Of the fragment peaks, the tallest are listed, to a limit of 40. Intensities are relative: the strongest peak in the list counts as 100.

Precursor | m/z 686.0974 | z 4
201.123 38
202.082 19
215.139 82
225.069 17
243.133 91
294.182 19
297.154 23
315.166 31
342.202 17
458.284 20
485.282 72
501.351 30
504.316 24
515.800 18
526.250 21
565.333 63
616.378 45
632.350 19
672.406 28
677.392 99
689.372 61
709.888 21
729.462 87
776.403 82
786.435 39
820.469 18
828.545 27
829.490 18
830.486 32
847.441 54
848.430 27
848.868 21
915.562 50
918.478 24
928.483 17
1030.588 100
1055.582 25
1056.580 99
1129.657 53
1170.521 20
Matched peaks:
294.182 → y2 +FK
820.469 → y7
709.888 → y13 2+
Best hit: LFDRGDFYTAHGEDALLAAREVFK
How sure: low
Neutral mass: 2740.360 Da

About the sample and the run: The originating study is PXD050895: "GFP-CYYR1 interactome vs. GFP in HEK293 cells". Sample from Homo sapiens. Sample conditions: strain: HEK293; material: cell lysate; extract: GFP-Trap affinity pull-down. Digestion was done with trypsin. Tandem mass spectra were obtained on Q Exactive HF-X by means of HCD fragmentation.